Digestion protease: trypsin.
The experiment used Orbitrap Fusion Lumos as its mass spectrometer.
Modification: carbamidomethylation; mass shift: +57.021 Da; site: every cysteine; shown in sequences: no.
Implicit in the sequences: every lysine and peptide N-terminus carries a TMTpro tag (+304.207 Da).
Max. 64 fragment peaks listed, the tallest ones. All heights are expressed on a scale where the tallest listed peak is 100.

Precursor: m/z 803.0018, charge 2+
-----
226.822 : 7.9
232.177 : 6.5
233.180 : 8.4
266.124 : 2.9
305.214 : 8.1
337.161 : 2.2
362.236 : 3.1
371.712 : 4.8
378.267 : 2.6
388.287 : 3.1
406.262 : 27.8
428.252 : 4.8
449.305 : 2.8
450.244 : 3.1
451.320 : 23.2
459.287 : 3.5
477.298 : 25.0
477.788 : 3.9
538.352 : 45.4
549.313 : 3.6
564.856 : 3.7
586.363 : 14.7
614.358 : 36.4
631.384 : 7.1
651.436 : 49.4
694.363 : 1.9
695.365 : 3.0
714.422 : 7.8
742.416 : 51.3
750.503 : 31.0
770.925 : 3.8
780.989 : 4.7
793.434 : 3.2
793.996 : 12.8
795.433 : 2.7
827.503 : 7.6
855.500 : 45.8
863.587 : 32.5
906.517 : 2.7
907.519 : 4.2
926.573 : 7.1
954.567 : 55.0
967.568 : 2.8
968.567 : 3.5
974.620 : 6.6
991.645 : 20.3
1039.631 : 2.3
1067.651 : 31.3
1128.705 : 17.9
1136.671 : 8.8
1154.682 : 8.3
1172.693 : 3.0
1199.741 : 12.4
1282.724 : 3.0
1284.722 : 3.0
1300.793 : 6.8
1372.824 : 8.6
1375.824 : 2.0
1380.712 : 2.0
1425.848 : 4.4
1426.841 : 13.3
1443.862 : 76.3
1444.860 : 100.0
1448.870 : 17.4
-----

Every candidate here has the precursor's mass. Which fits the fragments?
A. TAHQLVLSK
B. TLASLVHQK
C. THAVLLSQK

A; TAHQLVLSK. The matched b and y ions number 20 for A, 4 for B and 6 for C.

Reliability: 0.99
Peak assignments:
451.320  y(1)
538.352  y(2)
651.436  y(3)
750.503  y(4)
863.587  y(5)
991.645  y(6)
1128.705  y(7)
564.856  y(7)(2+)
1199.741  y(8)
406.262  b(1)
477.298  b(2)
614.358  b(3)
742.416  b(4)
371.712  b(4)(2+)
855.500  b(5)
428.252  b(5)(2+)
954.567  b(6)
477.788  b(6)(2+)
1067.651  b(7)
1154.682  b(8)
974.620  y(6)-NH3
459.287  b(2)-H2O
1136.671  b(8)-H2O
378.267  a(1)
449.305  a(2)
586.363  a(3)
714.422  a(4)
827.503  a(5)
926.573  a(6)
793.996  p-H2O(2+)
266.124  HQ internal
337.161  AHQ internal
450.244  AHQL internal
305.214  whole tag